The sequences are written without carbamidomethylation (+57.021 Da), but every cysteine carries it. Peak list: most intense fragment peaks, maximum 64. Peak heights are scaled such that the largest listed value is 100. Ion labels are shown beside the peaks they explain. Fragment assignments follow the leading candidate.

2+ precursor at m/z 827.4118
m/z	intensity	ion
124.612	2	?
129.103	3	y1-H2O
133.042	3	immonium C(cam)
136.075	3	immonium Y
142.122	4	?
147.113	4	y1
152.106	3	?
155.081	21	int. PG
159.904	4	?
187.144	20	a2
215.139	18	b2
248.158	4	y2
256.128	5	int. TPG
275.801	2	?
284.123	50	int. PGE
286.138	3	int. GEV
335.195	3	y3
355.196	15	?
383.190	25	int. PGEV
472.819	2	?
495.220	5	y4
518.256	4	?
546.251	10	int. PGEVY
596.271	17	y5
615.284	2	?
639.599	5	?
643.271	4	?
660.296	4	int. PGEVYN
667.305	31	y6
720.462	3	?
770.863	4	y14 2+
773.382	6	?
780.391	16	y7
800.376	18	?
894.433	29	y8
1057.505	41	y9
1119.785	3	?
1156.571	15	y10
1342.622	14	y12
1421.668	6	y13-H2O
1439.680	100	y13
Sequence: LTPGEVYNLATCSTK (prob. 0.99)
PTMs: only the fixed ones
Chemical formula: C71H116N18O25S
Share of listed intensity explained: 85%
Cleavages seen: 13 of 14
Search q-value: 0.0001
Protein: Neuronal pentraxin-1 (NPTX1, Q15818)
Protein positions: 386-400
Observed mass: 1652.809 Da
Order not shown by the fragments: G4-E5

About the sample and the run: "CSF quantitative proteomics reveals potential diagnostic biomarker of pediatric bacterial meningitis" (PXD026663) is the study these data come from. Organism of origin: Homo sapiens. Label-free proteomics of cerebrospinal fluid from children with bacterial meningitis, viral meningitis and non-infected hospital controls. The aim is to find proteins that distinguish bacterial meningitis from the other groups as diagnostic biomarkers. Experimental condition: material: cerebrospinal fluid. The peptides come from proteins digested with trypsin. MS/MS acquired on Q Exactive. Peaks come from MaxQuant's processed lists, in which most multiply charged fragments are given as 1+.